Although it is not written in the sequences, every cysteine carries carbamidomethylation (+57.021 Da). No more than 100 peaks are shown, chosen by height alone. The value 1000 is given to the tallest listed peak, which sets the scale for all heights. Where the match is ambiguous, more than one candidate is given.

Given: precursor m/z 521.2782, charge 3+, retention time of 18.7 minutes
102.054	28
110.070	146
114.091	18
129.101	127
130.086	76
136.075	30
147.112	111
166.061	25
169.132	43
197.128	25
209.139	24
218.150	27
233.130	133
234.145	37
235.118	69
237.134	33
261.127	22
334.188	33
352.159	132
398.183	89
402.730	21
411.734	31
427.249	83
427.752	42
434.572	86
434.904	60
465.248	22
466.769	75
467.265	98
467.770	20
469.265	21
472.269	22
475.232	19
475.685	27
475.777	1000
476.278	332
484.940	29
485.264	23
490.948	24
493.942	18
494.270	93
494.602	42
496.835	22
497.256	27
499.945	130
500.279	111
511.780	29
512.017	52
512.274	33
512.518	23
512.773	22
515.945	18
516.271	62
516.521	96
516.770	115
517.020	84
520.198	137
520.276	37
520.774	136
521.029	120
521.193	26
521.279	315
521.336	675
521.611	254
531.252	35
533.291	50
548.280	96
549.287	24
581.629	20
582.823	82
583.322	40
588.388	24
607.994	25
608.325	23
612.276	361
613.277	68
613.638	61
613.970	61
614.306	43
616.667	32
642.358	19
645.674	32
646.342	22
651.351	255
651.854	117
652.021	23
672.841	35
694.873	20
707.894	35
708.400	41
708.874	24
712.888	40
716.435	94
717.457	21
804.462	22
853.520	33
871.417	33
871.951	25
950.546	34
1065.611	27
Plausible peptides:
- M[Oxidation]LHVDPHQRLTAK (prob. 99%)
Modified residues: oxidation on M1; Calculated monoisotopic mass: 1560.8195 Da; Precursor error: -4.3 ppm; Matched intensity: 63%; Cleavages seen: 9 of 12; Protein: Ribosomal protein S6 kinase alpha-1 (RPS6KA1, Q15418); Observed mass: 1560.813 Da; Order not fixed by the main ion series: Q8-T11
Explained peaks:
475.78: y8++
612.28: b5+
476.28: y8++ 13C
521.28: precursor+++
651.35: y11++
521.61: precursor+++ 13C
110.07: H immonium
233.13: a2+
352.16: HVD internal
499.95: precursor-CH4SO+++
129.10: y1-H2O+
651.85: y11++ 13C
147.11: y1+
500.28: precursor-CH4SO+++ 13C
467.27: y8-NH3++
548.28: b5-CH4SO+
716.44: y6+
398.18: b3+
434.57: y11+++
427.25: y7++
582.82: y10++
130.09: y1-NH3+
466.77: y8-H2O++
235.12: PH internal
613.28: b5+ 13C
434.90: y11+++ 13C
533.29: y9++
427.75: y7++ 13C
708.40: y12++ 13C
583.32: y10++ 13C
707.89: y12++
672.84: b11++
950.55: y8+
334.19: b3-CH4SO+
237.13: HV internal
218.15: y2+
497.26: b4+
197.13: b2-CH4SO+
549.29: b5-CH4SO+ 13C
209.14: HV-CO internal
261.13: b2+
472.27: y12+++
467.77: y8-NH3++ 13C

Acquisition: Sample origin: Homo sapiens. Digestion was done with trypsin. Spectra were acquired by HCD fragmentation.